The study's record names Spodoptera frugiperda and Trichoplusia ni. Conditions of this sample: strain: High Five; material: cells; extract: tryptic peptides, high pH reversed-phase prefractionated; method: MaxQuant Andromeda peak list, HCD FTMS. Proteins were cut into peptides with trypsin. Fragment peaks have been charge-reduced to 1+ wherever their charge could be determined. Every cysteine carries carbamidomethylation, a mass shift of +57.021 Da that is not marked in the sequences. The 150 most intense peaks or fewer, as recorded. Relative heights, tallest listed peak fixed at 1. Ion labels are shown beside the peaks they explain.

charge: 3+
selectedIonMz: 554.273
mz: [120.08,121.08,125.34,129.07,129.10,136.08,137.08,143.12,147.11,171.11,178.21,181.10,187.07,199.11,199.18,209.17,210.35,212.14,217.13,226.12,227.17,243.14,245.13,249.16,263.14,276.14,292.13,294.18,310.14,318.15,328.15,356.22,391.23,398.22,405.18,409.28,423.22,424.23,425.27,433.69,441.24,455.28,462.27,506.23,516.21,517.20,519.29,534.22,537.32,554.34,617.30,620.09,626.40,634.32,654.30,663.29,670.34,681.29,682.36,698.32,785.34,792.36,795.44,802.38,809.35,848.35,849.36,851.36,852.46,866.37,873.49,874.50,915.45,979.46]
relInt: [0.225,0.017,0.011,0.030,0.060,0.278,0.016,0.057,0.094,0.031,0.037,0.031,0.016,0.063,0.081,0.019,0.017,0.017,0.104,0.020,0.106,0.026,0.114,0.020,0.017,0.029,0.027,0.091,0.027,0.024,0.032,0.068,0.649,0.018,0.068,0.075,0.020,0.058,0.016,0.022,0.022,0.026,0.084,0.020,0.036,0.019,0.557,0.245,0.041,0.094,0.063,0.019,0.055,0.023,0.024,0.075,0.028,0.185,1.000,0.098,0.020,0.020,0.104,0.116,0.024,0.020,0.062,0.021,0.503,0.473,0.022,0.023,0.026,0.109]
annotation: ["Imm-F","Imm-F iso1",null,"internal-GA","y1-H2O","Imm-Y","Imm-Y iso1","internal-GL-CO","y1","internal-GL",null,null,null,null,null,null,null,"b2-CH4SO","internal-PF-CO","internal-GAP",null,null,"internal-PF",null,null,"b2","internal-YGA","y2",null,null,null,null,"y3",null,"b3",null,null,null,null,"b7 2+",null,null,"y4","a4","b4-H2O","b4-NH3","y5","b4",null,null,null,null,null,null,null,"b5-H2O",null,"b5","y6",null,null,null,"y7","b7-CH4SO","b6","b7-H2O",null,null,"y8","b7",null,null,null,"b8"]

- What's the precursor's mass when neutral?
  1659.797 Da, where the mass equals 3 times (m/z − 1.00728).

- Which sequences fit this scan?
  - KM[+15.9949]EEFQGLYGAPFK - confident, 99%

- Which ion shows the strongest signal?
  That peak, m/z 682.36, is y6: the last 6 residues (YGAPFK), charge 1+.

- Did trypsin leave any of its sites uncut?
  1, located after K1.

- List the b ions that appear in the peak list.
  b2, b3, b4, b5, b6, b7 and b8.